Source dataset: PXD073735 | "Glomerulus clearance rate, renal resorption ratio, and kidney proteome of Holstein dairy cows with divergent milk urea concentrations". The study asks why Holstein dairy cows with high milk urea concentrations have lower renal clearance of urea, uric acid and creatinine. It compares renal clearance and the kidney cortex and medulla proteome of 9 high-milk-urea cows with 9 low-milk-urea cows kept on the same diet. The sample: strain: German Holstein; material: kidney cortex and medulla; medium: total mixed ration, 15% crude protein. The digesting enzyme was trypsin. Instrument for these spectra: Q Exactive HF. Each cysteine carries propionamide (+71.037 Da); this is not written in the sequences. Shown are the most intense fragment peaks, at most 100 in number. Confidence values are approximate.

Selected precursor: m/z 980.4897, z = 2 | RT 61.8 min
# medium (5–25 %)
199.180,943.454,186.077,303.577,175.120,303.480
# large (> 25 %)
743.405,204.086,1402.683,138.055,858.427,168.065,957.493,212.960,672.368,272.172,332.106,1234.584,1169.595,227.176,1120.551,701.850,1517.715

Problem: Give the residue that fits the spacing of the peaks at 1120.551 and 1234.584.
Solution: The observed gap, 114.033, agrees with the residue mass of asparagine (N), 114.043.

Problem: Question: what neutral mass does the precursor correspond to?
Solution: The value is 1958.965 Da, the product of (m/z − 1.00728) and 2.

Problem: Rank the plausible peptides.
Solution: LLSEDPANYVDAPTEGIR
Reliability: 99%

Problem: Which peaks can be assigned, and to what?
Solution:
mz,ion
175.120,y1
199.180,a2
227.176,b2
332.106,int(SED)
672.368,y6
701.850,y13²⁺
743.405,y7
858.427,y8
957.493,y9
1120.551,y10
1234.584,y11
1402.683,y13
1517.715,y14

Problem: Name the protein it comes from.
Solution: 5-oxoprolinase (OPLAH, Q75WB5), residues 35 to 52.

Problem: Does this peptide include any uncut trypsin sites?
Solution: No, none.

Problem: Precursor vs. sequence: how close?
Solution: The expected m/z is 980.4865, making the error +3.2 ppm.